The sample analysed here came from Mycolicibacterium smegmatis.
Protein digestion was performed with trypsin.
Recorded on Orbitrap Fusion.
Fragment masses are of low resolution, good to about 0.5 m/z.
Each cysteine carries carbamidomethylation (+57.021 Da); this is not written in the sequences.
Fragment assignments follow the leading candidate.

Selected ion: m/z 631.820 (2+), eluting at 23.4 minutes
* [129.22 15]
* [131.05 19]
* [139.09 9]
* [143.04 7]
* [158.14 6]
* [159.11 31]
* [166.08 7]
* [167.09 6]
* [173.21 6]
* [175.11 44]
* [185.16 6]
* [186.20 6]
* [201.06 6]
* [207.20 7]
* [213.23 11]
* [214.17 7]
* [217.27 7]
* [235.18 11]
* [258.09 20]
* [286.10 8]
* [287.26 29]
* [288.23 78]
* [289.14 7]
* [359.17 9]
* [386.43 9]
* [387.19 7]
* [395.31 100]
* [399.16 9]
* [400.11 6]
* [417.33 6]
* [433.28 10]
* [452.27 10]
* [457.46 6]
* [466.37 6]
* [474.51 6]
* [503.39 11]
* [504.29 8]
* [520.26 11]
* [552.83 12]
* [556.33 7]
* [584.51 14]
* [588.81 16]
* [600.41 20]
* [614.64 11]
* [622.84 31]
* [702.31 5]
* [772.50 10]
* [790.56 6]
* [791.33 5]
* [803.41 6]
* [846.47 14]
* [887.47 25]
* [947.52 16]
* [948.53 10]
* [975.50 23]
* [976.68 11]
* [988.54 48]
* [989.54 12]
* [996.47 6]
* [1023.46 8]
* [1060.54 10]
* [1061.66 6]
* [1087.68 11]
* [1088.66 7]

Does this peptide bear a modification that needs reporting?
No, none to report.

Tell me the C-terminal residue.
Arginine (R)

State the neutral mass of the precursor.
A neutral mass of 1261.625 Da follows from (m/z − 1.00728) × 2.

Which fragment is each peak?
| m/z | ion |
|---|---|
| 131.05 | a2 |
| 158.14 | y1-NH3 |
| 159.11 | b2 |
| 175.11 | y1 |
| 258.09 | b3 |
| 288.23 | y2 |
| 359.17 | b4 |
| 386.43 | y6-H2O(2+) |
| 395.31 | y6(2+) |
| 399.16 | y3-H2O |
| 417.33 | y3 |
| 503.39 | y8(2+) |
| 552.83 | y9(2+) |
| 556.33 | y4-NH3 |
| 622.84 | precursor-H2O(2+) |
| 702.31 | y5 |
| 772.50 | y6-NH3 |
| 846.47 | b8 |
| 887.47 | y7-NH3 |
| 947.52 | a9 |
| 975.50 | b9 |
| 976.68 | b9 13C |
| 988.54 | y8-NH3 |
| 989.54 | y8-NH3 13C |
| 1060.54 | a10 |

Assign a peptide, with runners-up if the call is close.
1. SAVTDSEREIR (0.99)

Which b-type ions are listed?
b2, b3, b4, b8 and b9.

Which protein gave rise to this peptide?
Tryptophan--tRNA ligase (trpS, A0QSZ6), residues 227 to 237.